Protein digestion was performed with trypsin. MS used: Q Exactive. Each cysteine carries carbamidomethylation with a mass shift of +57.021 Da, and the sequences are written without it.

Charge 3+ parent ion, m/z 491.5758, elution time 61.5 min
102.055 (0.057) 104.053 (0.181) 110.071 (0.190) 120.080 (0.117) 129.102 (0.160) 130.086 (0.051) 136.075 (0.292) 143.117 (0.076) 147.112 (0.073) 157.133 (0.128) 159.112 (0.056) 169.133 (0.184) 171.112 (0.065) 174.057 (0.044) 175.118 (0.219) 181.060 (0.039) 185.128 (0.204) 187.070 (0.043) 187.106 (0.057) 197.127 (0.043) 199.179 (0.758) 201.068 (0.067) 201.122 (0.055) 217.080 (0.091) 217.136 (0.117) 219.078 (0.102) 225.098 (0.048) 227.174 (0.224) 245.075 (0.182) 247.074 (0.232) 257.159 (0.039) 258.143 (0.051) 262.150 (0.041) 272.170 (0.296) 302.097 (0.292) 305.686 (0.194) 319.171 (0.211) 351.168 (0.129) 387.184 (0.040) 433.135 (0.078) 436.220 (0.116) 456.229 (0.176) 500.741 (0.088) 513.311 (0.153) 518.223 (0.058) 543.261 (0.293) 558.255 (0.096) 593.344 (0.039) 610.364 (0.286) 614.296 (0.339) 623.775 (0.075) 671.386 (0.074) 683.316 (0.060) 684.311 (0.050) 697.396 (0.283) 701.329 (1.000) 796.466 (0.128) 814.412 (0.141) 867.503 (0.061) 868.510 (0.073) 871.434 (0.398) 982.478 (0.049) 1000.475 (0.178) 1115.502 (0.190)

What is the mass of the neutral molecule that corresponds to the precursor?
The calculation (m/z − 1.00728) × 3 returns 1471.706 Da.

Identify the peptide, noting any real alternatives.
LLMDEGLSASHGSR (0.99)

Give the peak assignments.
{"175.12": "y1", "262.15": "y2", "319.17": "y3", "456.23": "y4", "543.26": "y5", "614.30": "y6", "701.33": "y7", "351.17": "y7^2+", "814.41": "y8", "871.43": "y9", "436.22": "y9^2+", "1000.48": "y10", "500.74": "y10^2+", "1115.50": "y11", "558.26": "y11^2+", "623.78": "y12^2+", "227.17": "b2", "683.32": "y7-H2O", "199.18": "a2", "143.12": "int(GL-CO)", "171.11": "int(GL)", "187.07": "int(EG)", "201.12": "int(LS)", "217.08": "int(DE-CO)", "219.08": "int(MD-CO)", "225.10": "int(SH)", "245.08": "int(DE)", "247.07": "int(MD)", "258.14": "int(GLS)", "302.10": "int(DEG)", "387.18": "int(EGLS)", "433.14": "int(MDEG)", "102.06": "imm(E)", "104.05": "imm(M)", "110.07": "imm(H)"}

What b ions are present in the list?
b2.

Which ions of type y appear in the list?
y1, y2, y3, y4, y5, y6, y7, y8, y9, y10, y11 and y12.

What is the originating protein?
COL6A (MEDL_55985, A0A8S3UND7), residues 246 to 259.

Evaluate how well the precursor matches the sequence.
The calculated m/z equals 491.5769; accordingly, the error equals -2.3 ppm.